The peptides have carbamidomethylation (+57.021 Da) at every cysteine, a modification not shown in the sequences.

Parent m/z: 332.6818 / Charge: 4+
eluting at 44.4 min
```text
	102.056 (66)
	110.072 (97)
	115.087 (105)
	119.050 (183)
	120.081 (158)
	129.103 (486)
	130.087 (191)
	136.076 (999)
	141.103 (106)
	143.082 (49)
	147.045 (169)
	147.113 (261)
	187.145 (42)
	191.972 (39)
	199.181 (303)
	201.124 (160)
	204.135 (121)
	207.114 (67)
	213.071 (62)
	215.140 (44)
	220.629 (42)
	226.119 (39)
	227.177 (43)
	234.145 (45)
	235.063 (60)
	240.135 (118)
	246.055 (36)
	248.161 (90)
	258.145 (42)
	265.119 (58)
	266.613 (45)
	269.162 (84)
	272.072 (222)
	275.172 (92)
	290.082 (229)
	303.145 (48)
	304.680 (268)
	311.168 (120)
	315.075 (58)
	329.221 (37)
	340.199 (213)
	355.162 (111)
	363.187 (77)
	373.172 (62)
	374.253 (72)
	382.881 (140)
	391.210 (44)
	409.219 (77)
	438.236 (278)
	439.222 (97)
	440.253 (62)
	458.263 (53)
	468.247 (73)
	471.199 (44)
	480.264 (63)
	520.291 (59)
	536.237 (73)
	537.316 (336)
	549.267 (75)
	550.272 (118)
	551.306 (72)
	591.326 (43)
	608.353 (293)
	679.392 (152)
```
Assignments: y1 = 147.113; y3 = 374.253; y4 = 537.316; y4²⁺ = 269.162; y5 = 608.353; y5²⁺ = 304.680; y6 = 679.392; y6²⁺ = 340.199; b4 = 536.237; y1-H2O = 129.103; y1-NH3 = 130.087; y2-NH3 = 201.124; y4-NH3 = 520.291; y5-NH3 = 591.326; a2 = 265.119; internal EKD-H2O = 355.162; internal EKD = 373.172; internal AYR = 391.210; immonium E = 102.056; immonium Y = 136.076
Putative IDs: {"YEKDIAAYRAK": "high"}
Mods: none
Precursor mass error: +3.7 ppm
Bond coverage: 6 of 10
Measured neutral mass: 1326.698 Da
Order not shown by the fragments: Y1-D4, R9-A10

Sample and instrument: Sample source (organism): Homo sapiens. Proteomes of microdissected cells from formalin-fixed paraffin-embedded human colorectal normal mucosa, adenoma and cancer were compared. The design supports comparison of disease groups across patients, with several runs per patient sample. Sample conditions: material: colorectal tissue, microdissected cells (FFPE); clinical group: adenoma. Digestion protease: trypsin. Fragment ions were generated by HCD.